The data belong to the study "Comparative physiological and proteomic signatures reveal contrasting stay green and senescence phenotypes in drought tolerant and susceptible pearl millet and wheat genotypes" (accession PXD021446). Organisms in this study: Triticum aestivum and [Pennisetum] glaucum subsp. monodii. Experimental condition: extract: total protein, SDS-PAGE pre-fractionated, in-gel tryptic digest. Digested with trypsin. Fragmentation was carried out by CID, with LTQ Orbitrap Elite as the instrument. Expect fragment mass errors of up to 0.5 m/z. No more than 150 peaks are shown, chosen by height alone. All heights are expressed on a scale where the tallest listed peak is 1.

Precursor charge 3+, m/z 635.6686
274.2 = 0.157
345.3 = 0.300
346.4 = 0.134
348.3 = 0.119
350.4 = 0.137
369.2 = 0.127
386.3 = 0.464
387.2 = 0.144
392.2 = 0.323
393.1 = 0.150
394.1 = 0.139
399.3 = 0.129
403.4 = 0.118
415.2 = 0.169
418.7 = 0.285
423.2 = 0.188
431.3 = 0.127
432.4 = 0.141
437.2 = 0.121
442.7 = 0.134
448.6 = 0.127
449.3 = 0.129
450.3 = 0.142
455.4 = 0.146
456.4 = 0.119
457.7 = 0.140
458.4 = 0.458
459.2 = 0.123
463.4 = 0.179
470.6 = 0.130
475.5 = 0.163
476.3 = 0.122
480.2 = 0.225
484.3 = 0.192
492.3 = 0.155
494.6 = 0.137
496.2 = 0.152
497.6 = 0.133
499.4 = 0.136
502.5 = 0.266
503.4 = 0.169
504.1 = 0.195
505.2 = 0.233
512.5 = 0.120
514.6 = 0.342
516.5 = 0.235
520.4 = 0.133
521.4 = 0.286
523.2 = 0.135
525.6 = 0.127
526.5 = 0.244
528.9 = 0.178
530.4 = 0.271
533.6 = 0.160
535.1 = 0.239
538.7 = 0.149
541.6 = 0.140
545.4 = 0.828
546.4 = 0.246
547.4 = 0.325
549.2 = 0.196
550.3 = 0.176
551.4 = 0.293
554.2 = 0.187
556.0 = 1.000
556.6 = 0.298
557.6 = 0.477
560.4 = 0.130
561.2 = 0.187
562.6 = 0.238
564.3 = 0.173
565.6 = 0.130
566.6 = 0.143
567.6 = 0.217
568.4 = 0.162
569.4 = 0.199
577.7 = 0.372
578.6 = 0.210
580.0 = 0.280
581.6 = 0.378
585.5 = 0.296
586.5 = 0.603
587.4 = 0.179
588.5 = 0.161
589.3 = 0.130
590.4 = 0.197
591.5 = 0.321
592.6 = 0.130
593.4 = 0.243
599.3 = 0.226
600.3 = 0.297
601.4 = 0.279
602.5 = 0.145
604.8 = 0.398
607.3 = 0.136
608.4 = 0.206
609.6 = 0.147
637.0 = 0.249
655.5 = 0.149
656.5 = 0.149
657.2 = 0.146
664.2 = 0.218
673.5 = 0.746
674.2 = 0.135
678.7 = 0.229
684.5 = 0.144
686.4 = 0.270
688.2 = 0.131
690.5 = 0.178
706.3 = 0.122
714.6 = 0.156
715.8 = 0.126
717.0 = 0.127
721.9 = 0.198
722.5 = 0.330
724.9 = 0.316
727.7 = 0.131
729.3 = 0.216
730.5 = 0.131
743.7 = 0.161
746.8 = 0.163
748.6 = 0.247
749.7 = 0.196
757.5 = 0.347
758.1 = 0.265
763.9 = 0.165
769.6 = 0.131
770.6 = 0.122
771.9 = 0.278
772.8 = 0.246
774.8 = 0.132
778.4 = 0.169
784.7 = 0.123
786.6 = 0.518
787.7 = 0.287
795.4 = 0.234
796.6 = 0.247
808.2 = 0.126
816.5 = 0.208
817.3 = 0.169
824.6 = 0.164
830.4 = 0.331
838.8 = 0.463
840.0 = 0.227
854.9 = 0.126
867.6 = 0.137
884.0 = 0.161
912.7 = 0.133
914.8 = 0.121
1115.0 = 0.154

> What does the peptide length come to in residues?
17 residues.

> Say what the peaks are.
556.0 y10²⁺, 545.4 y5, 673.5 y6, 786.6 y7, 838.8 y15²⁺, 458.4 y4, 757.5 y14²⁺, 392.2 b3, 345.3 y3, 787.7 y7 M+1, 546.4 y5 M+1, 795.4 b7, 678.7 y12²⁺, 816.5 b15²⁺, 721.9 y13²⁺, 274.2 y2, 560.4 b10²⁺, 459.2 y4 M+1

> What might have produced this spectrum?
1. DLYASNMPVQLQSIAVR (99%)

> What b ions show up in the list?
b3, b7, b10 and b15.